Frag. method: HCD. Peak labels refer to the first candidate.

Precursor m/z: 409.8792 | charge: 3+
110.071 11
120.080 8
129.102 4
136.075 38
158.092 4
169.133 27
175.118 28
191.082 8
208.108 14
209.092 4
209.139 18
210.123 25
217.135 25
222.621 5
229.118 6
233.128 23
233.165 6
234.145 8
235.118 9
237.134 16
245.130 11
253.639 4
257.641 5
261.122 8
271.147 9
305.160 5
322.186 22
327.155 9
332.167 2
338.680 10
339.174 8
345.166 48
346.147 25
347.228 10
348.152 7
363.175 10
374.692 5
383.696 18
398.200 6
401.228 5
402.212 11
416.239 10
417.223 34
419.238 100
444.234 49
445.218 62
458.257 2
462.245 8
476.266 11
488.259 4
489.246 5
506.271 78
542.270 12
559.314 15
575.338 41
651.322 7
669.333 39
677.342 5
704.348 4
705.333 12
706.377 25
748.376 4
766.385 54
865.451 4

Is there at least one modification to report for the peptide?
The answer is no.

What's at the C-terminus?
Arginine (R).

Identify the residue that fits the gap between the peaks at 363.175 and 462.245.
The residue mass of valine (V) is 99.068, which matches the gap of 99.070.

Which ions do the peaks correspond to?
y1 +R (175.118) | y2 +F (322.186) | y3 +P (419.238) | y3++ (210.123) | y4 +S (506.271) | y4++ (253.639) | y5 +Y (669.333) | y6 +P (766.385) | y6++ (383.696) | y7 +V (865.451) | b3 +QPH (363.175) | b4 +V (462.245) | y1-NH3 (158.092) | y2-NH3 (305.160) | y3-H2O (401.228) | y3-NH3 (402.212) | y4-H2O (488.259) | y4-NH3 (489.246) | y5-H2O (651.322) | y6-H2O (748.376) | y6-H2O++ (374.692) | b2-H2O (208.108) | b2-NH3 (209.092) | b3-H2O (345.166) | b3-NH3 (346.147) | b4-H2O (444.234) | b4-NH3 (445.218) | b4-H2O++ (222.621) | b5-NH3 (542.270) | b5-H2O++ (271.147) | b6-H2O (704.348) | b6-NH3 (705.333) | internal-HV-CO (209.139) | internal-PY-CO (233.128) | internal-PH (235.118) | internal-HV (237.134) | internal-PF (245.130) | internal-PY (261.122) | internal-PYS (348.152) | H immonium (110.071) | F immonium (120.080) | Y immonium (136.075)

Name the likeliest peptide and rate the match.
{"QPHVPYSPFR": "almost certain, 99%"}

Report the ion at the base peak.
The identity of the m/z 419.238 peak is y3: the last 3 residues (PFR), charge 1+.